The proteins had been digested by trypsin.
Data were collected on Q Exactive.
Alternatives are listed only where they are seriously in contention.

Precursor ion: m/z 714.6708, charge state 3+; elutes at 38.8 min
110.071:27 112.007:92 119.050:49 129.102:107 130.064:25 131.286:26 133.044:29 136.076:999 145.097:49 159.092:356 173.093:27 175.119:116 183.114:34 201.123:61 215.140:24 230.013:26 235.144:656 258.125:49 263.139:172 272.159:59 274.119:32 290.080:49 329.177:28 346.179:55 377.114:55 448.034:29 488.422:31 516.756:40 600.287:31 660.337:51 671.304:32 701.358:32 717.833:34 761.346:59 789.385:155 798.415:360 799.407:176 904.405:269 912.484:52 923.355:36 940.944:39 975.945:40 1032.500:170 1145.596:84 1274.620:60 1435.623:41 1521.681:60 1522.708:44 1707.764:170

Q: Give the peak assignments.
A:
y1 +R 175.12
y6 660.34
y7 +E 789.39
y8 +D 904.41
y9 +K 1032.50
y9++ 516.76
y10 +I 1145.60
y11 +E 1274.62
y12++ +C(+57.02) 717.83
y13 +S 1521.68
y13++ 761.35
y14 +W 1707.76
b2 +YV 263.14
b3-H2O 346.18
a2 235.14
internal TA-CO 145.10
internal TA 173.09
internal VT-H2O 183.11
internal VT 201.12
internal VTA 272.16
internal WS 274.12
internal C(+57.02)E 290.08
imm C(cam) 133.04
imm Y 136.08
imm W 159.09

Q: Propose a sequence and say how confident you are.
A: YVTAWSC(+57.02)EIKDENGNTVR, probability 99%

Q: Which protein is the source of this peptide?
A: OmpA protein (TPE_0484, S5ZSC2, Treponema pedis), residues 377 to 394.